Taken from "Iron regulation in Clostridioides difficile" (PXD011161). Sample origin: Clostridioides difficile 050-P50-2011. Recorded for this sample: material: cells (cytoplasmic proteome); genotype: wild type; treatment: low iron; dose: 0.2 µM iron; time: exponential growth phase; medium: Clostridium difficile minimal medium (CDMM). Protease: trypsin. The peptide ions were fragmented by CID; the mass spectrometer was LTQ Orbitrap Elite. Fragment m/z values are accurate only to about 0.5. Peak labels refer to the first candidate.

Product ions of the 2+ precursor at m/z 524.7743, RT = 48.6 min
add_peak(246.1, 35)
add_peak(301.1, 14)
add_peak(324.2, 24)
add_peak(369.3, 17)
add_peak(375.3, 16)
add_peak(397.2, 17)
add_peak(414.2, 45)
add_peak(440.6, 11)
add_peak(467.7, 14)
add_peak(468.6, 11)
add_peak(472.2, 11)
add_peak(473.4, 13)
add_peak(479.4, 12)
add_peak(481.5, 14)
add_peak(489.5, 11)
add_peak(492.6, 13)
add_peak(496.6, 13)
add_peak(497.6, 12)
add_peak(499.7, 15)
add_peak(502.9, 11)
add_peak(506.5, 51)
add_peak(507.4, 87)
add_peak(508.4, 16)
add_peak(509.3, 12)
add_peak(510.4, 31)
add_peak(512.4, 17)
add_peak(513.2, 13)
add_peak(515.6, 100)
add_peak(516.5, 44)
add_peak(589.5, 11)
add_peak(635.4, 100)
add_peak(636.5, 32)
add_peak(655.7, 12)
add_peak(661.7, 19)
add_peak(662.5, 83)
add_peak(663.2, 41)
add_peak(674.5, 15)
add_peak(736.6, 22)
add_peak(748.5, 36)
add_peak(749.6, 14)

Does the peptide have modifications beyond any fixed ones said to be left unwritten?
No modification to report.

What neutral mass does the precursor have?
1047.534 Da, which is the difference m/z − 1.00728 multiplied by 2.

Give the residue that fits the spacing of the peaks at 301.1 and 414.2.
The interval measures 113.1 and matches leucine or isoleucine (L/I), residue mass 113.1.

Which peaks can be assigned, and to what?
| m/z | ion |
|---|---|
| 246.1 | y2 |
| 301.1 | b3 |
| 375.3 | y3 |
| 397.2 | b4-NH3 |
| 414.2 | b4 |
| 496.6 | y8++ |
| 515.6 | p-H2O++ |
| 635.4 | y5 |
| 636.5 | y5 M+1 |
| 674.5 | b6 |
| 748.5 | y6 |
| 749.6 | y6 M+1 |

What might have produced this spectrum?
GNEILFEAR
Estimated confidence: 98%

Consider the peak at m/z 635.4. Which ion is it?
The peak at m/z 635.4 comes from y5, that is, the last 5 residues (LFEAR), charge 1+.

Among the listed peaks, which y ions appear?
y2, y3, y5, y6 and y8.